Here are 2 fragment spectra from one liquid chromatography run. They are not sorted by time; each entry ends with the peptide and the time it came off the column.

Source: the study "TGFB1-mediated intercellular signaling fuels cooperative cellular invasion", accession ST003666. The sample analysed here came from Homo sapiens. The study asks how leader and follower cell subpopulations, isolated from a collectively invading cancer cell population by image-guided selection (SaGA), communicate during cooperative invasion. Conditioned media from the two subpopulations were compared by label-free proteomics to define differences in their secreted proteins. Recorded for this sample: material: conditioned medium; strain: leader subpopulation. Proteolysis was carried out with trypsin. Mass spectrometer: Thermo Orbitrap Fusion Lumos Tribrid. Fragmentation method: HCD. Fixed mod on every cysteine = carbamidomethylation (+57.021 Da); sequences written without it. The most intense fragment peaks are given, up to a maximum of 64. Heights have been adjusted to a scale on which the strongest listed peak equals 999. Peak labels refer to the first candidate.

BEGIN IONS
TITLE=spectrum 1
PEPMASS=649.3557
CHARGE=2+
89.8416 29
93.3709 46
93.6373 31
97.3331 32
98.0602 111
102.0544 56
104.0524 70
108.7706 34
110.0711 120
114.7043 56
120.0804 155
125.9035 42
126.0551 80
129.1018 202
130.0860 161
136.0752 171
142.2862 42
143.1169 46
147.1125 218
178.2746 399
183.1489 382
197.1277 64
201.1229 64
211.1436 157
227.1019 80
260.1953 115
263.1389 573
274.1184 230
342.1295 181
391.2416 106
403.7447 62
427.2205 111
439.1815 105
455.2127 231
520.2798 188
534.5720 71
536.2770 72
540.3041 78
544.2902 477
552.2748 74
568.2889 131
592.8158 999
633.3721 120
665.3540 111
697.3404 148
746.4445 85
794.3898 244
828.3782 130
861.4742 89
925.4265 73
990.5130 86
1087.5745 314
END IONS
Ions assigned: 102.0544 is Imm-E; 104.0524 is Imm-M; 129.1018 is y1-H2O; 130.0860 is y1-NH3; 147.1125 is y1; 183.1489 is a2; 211.1436 is b2; 227.1019 is int PE; 260.1953 is y2; 342.1295 is int PED; 391.2416 is y3; 439.1815 is int PPED; 455.2127 is int PEDL; 520.2798 is y4; 544.2902 is y9++; 552.2748 is b5; 592.8158 is y10++; 633.3721 is y5; 665.3540 is b6; 697.3404 is int PEDLIE; 746.4445 is y6; 861.4742 is y7; 990.5130 is y8; 1087.5745 is y9
Best hit: IPPEDLIEMLK (prob. 0.99)
Retention time: 52.5 min

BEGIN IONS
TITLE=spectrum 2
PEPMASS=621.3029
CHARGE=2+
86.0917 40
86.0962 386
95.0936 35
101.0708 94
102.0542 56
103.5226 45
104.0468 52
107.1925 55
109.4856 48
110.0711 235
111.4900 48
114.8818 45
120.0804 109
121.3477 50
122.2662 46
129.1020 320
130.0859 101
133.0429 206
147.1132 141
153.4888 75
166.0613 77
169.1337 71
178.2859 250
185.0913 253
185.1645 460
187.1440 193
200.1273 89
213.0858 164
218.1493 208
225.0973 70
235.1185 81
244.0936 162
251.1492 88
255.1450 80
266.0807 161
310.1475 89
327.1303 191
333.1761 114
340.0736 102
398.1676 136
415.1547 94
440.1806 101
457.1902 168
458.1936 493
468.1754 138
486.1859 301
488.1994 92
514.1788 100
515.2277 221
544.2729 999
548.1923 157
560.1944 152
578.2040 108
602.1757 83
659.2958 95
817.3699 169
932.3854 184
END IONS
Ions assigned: 86.0962 is Imm-L/I; 129.1020 is y1-H2O; 130.0859 is y1-NH3; 147.1132 is y1; 185.0913 is int PD-CO; 185.1645 is a2; 213.0858 is int PD; 218.1493 is y2; 327.1303 is int DPN; 333.1761 is y3; 398.1676 is int PNDA; 458.1936 is y9-NH3++; 486.1859 is int PDGTD; 515.2277 is y10++; 544.2729 is y5; 659.2958 is y6; 817.3699 is y8; 932.3854 is y9
Best hit: VIPDGTDPNDAK (prob. 0.99)
Retention time: 8.3 min